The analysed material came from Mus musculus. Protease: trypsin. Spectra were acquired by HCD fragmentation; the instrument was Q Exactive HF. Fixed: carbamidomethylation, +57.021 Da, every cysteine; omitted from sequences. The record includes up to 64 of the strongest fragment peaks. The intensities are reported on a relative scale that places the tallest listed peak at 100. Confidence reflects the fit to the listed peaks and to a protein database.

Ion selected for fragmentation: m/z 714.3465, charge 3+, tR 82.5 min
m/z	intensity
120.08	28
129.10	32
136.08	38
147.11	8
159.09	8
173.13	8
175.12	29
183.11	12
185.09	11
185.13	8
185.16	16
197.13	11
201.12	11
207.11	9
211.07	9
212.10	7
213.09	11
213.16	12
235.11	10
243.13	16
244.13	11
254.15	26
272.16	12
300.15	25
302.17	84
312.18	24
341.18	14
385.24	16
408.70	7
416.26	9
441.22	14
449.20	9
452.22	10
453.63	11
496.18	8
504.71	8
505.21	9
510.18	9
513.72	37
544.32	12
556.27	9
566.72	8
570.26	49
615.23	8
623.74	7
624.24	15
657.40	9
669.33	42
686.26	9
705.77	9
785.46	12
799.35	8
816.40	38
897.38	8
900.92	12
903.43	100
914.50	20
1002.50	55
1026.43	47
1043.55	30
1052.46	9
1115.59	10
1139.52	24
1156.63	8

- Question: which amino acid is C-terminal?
  Arginine [R].

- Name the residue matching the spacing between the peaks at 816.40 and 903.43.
  Observed 87.03, residue mass 87.03, matched to serine (S).

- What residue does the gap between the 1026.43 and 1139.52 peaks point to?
  Gap 113.09: leucine or isoleucine (L/I), residue mass 113.08.

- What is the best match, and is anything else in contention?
  PDKPNSEEEIVSFVEEHR, probability 0.90

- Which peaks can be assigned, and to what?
  imm F	120.08
y1	175.12
a2	185.09
IV-28 internal	185.16
SF-28 internal	207.11
PN internal	212.10
b2	213.09
IV internal	213.16
SF internal	235.11
EI internal	243.13
DK internal	244.13
y2	312.18
b3	341.18
y6^2+	408.70
y3	441.22
b8^2+	449.20
y7^2+	452.22
b9-18^2+	504.71
b9-17^2+	505.21
b9^2+	513.72
y4	570.26
y5	669.33
PNSEEE internal	686.26
y6	816.40
y15^2+	900.92
y7	903.43
y8	1002.50
b9	1026.43
y9	1115.59
b10	1139.52